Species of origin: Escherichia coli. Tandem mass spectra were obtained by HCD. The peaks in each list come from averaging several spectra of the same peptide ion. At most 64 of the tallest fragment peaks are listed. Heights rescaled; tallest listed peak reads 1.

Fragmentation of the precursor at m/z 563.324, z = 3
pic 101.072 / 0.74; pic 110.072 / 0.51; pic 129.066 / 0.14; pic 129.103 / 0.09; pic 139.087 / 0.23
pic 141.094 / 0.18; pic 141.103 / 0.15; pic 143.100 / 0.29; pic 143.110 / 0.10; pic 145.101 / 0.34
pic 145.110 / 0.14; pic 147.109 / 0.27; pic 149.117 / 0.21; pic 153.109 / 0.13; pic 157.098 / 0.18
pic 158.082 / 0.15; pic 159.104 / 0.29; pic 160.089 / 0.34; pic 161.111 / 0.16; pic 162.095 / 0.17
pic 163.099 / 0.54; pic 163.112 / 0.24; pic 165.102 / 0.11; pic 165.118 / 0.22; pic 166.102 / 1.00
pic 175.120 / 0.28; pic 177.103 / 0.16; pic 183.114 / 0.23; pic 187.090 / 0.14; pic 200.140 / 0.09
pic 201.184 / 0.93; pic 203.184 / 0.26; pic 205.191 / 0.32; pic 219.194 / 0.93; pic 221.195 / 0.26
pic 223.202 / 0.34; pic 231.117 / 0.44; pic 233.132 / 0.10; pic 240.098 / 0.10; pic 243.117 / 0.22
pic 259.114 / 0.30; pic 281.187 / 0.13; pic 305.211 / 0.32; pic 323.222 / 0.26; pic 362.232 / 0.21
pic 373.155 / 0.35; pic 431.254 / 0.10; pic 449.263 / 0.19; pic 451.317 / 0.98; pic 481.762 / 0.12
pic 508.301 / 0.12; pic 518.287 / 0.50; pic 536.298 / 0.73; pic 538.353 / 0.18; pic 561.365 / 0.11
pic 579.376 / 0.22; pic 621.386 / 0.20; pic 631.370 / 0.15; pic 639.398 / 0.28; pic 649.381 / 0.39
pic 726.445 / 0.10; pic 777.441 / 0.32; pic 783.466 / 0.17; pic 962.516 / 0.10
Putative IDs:
* (+304.21)-GSSLQQGFQK(+304.21) (prob. 99%)
Modifications: an iTRAQ 8-plex tag on the N-terminus and an iTRAQ 8-plex tag on K10; Calculated mass: 1686.9514 Da; From protein: Translation initiation factor IF-2 (infB, P0A705); Organism: Escherichia coli; Order not fixed by the main ion series: none
Marked peaks:
m/z 451.317: y1
m/z 101.072: imm. Q
m/z 536.298: b3
m/z 518.287: b3-H2O
m/z 649.381: b4
m/z 305.211: cleaved tag
m/z 777.441: b5
m/z 579.376: y2
m/z 362.232: b1
m/z 621.386: a4
m/z 449.263: b2
m/z 783.466: y4
m/z 631.370: b4-H2O
m/z 508.301: a3
m/z 561.365: y2-H2O
m/z 962.516: b7
m/z 431.254: b2-H2O
m/z 726.445: y3